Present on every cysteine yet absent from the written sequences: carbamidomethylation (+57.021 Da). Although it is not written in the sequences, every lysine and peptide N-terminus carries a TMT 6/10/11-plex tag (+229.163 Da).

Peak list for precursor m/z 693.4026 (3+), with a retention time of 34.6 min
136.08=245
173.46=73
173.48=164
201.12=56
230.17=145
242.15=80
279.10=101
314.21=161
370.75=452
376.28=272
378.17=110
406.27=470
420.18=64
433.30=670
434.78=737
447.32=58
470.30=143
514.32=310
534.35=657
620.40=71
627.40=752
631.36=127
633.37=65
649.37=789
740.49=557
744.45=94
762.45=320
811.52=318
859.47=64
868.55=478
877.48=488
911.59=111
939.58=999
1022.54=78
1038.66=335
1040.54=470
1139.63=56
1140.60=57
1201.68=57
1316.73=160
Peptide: GNLLLAGAVYDLDTGK
Certainty: high
PTMs: only the fixed ones | Error: +1.7 ppm | Share of listed intensity explained: 77% | Protein match: Carbonic anhydrase (Cah6, Q6S7R9) | Species: Chlamydomonas reinhardtii | Precursor neutral mass: 2077.186 Da | Order taken from the database: G1-L3
Fragment annotation:
136.08  immonium Y
230.17  tag ion
242.15  internal LAG
279.10  internal YD
376.28  y1
378.17  internal VYD
433.30  y2
514.32  b3
534.35  y3
627.40  b4
631.36  y4-H2O
649.37  y4
740.49  b5
744.45  y5-H2O
762.45  y5
811.52  b6
859.47  y6-H2O
868.55  b7
877.48  y6
911.59  a8
939.58  b8
1022.54  y7-H2O
1038.66  b9
1040.54  y7
1139.63  y8
1316.73  b11

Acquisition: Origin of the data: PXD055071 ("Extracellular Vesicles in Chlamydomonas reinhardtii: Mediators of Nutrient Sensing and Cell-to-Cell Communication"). Taxon: Chlamydomonas reinhardtii. Protein cleavage by trypsin. Acquisition details: instrument Orbitrap Fusion, fragmentation HCD.